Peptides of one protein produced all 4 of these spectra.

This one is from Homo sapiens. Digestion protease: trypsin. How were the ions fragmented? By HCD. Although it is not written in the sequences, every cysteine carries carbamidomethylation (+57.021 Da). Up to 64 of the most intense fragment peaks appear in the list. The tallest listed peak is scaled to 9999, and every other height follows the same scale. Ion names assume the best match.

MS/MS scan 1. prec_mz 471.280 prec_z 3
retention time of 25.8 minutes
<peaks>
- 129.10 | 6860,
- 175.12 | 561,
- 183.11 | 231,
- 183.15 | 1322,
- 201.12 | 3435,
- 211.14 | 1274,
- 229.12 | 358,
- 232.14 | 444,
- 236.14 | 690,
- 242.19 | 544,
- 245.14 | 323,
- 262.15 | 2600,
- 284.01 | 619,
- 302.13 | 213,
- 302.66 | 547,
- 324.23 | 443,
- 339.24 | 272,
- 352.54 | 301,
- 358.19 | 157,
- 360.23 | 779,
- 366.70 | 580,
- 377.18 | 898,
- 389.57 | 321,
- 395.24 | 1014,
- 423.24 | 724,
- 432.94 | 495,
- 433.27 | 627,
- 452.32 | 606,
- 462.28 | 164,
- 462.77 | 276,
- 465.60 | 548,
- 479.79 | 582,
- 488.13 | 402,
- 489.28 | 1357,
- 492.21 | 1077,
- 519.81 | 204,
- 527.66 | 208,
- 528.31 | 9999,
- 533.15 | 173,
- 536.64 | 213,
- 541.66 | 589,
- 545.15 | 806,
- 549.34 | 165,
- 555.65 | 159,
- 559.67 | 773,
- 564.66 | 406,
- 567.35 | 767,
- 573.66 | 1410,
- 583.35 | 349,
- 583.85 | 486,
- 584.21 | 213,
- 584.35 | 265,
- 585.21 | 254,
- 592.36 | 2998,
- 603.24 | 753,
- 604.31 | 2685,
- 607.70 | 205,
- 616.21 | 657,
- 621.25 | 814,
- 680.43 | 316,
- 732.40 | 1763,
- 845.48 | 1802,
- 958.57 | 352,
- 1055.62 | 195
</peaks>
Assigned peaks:
175.12 y1+ +R
232.14 y2+ +G
360.23 y3+ +K
489.28 y4+ +E
245.14 y4++
604.31 y5+ +D
302.66 y5++
732.40 y6+ +K
366.70 y6++
845.48 y7+ +I
423.24 y7++
958.57 y8+ +I
479.79 y8++
1055.62 y9+ +P
528.31 y9++
352.54 y9+++
592.36 y10++ +K
395.24 y10+++
432.94 y11+++ +I
229.12 b2+ +DI
567.35 b5+ +KPI
680.43 b6+ +I
462.28 b8++ +KD
236.14 y4-H2O++
358.19 y6-NH3++
583.35 y10-H2O++
583.85 y10-NH3++
549.34 b5-H2O+
201.12 a2+
465.60 prec-NH3+++
183.15 internal PI-CO
211.14 internal PI
242.19 internal IK
324.23 internal PII
339.24 internal IKP
452.32 internal IKPI
433.27 y11+++ isotope
Candidate: DIKPIIKDEKGR [very strong]

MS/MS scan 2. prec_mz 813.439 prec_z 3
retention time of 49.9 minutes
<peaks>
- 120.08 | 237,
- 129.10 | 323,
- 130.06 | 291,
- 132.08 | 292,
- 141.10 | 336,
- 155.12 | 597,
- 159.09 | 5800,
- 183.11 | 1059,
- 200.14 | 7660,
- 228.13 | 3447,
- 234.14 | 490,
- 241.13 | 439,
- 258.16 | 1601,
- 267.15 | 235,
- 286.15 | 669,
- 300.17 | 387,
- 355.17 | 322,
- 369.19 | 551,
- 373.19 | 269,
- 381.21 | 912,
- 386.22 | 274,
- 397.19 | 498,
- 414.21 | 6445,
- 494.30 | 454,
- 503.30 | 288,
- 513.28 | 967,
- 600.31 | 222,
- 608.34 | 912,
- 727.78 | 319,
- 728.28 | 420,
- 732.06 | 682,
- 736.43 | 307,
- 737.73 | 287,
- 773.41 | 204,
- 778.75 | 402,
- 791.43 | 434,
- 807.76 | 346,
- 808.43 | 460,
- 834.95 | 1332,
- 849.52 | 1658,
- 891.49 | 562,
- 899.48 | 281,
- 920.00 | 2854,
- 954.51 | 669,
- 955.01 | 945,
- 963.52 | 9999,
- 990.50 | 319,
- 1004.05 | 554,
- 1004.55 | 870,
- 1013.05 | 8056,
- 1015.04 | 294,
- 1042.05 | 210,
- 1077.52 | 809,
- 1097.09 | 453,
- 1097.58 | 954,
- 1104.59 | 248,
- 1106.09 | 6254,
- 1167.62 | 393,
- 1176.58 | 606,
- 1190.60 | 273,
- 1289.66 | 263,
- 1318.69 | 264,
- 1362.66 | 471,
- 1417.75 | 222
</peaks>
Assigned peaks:
234.14 y2+ +SK
381.21 y3+ +F
494.30 y4+ +L
608.34 y5+ +N
736.43 y6+ +K
849.52 y7+ +L
791.43 y14++
834.95 y15++ +S
891.49 y16++ +L
920.00 y17++ +G
963.52 y18++ +S
1013.05 y19++ +V
1106.09 y20++ +W
737.73 y20+++
228.13 b2+ +NL
414.21 b3+ +W
513.28 b4+ +V
600.31 b5+ +S
129.10 y1-H2O+
954.51 y18-H2O++
955.01 y18-NH3++
1004.05 y19-H2O++
1004.55 y19-NH3++
1097.09 y20-H2O++
1097.58 y20-NH3++
397.19 b3-NH3+
200.14 a2+
386.22 a3+
807.76 prec-NH3+++
258.16 internal WV-CO
286.15 internal WV
300.17 internal LW
355.17 internal WVS-H2O
373.19 internal WVS
503.30 internal KNLF
120.08 imm. F
159.09 imm. W
Candidate: NLWVSGLSSTTRATDLKNLFSK [very strong]

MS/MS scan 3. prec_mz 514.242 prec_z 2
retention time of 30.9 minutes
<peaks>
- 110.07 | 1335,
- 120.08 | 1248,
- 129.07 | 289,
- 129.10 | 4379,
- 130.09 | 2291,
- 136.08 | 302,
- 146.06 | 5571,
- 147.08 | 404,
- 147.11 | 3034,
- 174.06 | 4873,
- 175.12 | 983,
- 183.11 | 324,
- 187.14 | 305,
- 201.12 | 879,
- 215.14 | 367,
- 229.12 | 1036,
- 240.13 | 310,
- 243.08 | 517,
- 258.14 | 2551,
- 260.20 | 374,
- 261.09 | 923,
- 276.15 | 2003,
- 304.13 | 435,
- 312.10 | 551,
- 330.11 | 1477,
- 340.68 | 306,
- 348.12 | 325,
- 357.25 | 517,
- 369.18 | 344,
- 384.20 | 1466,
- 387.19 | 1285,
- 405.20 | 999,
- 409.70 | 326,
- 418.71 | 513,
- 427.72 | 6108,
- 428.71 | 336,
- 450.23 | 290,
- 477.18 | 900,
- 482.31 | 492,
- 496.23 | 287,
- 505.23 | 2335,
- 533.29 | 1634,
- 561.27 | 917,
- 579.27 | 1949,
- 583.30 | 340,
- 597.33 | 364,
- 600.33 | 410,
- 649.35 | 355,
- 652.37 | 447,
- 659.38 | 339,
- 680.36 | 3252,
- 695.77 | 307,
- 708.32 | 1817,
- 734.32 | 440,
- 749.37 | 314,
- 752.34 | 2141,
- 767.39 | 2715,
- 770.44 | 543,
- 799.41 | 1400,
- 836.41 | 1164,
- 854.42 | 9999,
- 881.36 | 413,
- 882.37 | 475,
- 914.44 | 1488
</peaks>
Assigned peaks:
147.11 y1+ +K
276.15 y2+ +E
405.20 y3+ +E
533.29 y4+ +K
680.36 y5+ +F
340.68 y5++
767.39 y6+ +S
384.20 y6++
854.42 y7+ +S
427.72 y7++
174.06 b1+ +[Acetyl]-M
261.09 b2+ +S
348.12 b3+ +S
881.36 b7+
129.10 y1-H2O+
130.09 y1-NH3+
258.14 y2-H2O+
387.19 y3-H2O+
836.41 y7-H2O+
418.71 y7-H2O++
243.08 b2-H2O+
330.11 b3-H2O+
477.18 b4-H2O+
734.32 b6-H2O+
146.06 a1+
505.23 prec-H2O++
450.23 internal SSFK
120.08 imm. F
Candidate: [Acetyl]-MSSFKEEK [very strong]

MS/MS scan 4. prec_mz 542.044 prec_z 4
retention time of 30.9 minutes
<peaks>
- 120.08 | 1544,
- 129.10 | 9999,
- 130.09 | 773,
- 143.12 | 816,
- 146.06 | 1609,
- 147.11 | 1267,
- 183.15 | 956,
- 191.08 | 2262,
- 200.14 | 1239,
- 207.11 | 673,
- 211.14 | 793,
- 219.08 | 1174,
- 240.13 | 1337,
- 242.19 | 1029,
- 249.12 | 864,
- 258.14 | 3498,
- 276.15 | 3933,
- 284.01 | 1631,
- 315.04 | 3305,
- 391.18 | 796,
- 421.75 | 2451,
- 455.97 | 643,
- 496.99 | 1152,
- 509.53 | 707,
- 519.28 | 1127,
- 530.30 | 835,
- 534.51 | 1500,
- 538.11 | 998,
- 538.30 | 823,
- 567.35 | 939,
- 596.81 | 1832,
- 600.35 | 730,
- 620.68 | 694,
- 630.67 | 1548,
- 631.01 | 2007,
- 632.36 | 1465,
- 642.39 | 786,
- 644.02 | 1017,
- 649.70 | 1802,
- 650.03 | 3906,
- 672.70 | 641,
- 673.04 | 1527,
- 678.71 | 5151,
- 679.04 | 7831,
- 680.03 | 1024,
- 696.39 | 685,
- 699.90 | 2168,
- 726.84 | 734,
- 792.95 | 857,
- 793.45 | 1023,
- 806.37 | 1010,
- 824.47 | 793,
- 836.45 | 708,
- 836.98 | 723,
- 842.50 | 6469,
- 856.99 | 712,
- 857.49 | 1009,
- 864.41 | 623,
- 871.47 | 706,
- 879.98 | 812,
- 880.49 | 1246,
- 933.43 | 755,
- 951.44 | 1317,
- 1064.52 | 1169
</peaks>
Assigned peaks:
147.11 y1+ +K
276.15 y2+ +E
391.18 y3+ +D
519.28 y4+ +K
632.36 y5+ +I
842.50 y7+ +PI
421.75 y7++
792.95 y13++
856.99 y14++ +K
620.68 y15+++ +F
649.70 y16+++ +S
678.71 y17+++ +S
219.08 b2+ +MS
630.67 b16+++
129.10 y1-H2O+
130.09 y1-NH3+
258.14 y2-H2O+
191.08 a2+
567.35 internal PIIKD
696.39 internal PIIKDE
120.08 imm. F
631.01 b16+++ isotope
650.03 y16+++ isotope
679.04 y17+++ isotope
793.45 y13++ isotope
857.49 y14++ isotope
Candidate: MSSFKEEKDIKPIIKDEK [very strong]

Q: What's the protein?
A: Scaffold attachment factor B2 (SAFB2, Q14151).

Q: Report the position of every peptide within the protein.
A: MSSFKEEK (381-388), MSSFKEEKDIKPIIKDEK (381-398), DIKPIIKDEKGR (389-400), NLWVSGLSSTTRATDLKNLFSK (408-429).

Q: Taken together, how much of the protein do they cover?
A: Coverage: 42 of 953 residues, 4%.